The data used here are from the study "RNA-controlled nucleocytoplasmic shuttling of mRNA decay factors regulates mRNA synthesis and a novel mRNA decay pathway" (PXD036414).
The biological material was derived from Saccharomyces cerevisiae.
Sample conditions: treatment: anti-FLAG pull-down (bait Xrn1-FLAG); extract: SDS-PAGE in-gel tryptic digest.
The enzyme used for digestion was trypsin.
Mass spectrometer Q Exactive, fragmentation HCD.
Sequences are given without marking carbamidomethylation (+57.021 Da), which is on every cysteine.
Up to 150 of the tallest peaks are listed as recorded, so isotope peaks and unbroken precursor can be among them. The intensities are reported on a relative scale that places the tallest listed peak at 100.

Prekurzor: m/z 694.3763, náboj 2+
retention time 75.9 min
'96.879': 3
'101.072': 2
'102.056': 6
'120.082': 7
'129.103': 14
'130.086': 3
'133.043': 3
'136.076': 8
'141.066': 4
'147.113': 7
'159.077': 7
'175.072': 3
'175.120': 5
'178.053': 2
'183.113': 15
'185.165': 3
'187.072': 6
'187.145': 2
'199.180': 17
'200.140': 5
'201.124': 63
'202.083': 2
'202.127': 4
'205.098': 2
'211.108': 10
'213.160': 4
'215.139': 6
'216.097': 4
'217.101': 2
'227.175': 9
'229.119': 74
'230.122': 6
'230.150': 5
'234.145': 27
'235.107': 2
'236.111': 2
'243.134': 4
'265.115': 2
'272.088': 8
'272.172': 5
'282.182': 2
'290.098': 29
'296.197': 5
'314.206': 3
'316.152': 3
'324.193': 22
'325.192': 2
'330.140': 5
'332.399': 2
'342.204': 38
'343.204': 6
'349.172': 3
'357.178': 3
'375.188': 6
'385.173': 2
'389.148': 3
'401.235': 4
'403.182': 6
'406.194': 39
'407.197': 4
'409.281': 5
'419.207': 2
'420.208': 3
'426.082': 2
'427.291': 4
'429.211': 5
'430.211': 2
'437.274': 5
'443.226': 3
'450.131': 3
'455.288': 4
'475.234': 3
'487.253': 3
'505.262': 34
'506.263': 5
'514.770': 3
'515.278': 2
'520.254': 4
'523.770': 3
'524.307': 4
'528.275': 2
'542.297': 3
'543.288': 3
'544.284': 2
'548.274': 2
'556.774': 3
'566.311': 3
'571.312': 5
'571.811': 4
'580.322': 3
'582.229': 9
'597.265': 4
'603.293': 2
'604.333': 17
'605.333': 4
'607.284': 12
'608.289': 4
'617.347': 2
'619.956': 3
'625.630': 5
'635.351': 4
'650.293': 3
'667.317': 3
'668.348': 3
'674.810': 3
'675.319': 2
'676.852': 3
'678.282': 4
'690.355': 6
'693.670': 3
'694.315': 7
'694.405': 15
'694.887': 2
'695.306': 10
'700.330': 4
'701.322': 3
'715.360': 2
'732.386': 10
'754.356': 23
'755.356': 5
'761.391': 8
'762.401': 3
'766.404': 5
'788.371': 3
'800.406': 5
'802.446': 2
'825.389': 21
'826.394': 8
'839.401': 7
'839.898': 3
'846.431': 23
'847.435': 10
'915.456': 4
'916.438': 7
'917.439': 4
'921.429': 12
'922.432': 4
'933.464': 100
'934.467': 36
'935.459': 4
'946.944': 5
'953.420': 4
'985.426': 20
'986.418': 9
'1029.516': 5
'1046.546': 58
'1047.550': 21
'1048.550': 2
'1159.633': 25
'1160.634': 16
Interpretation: EVLLSNQVVGDSK
Probability: 99%
Molecular formula: C59H102N16O22; Precursor mass error: +1.9 ppm; Share of listed intensity explained: 62%; Bond coverage: 11 of 12; Taxon: Saccharomyces cerevisiae
Peaks accounted for:
101.072 immonium Q
102.056 a1
129.103 y1-H2O
130.086 y1-NH3
147.113 y1
185.165 VL-CO internal
199.180 LL-CO internal
201.124 a2
202.083 SN internal
202.127 a2 isotope
211.108 b2-H2O
213.160 VL internal
227.175 LL internal
229.119 b2
230.122 b2 isotope
234.145 y2
314.206 a3
324.193 b3-H2O
330.140 SNQ internal
342.204 b3
343.204 b3 isotope
349.172 y3
406.194 y4
407.197 y4 isotope
427.291 a4
429.211 SNQV internal
430.211 SNQV internal isotope
437.274 b4-H2O
443.226 LSNQ internal
455.288 b4
487.253 y5-H2O
505.262 y5
506.263 y5 isotope
514.770 y10-H2O++
524.307 b5-H2O
571.312 y11-H2O++
571.811 y11-H2O++ isotope
580.322 y11++
604.333 y6
605.333 y6 isotope
715.360 y7-NH3
732.386 y7
766.404 b7-H2O
846.431 y8
847.435 y8 isotope
915.456 y9-H2O
916.438 y9-NH3
917.439 y9-NH3 isotope
933.464 y9
934.467 y9 isotope
1029.516 y10-NH3
1046.546 y10
1047.550 y10 isotope
1048.550 y10 2nd isotope
1159.633 y11
1160.634 y11 isotope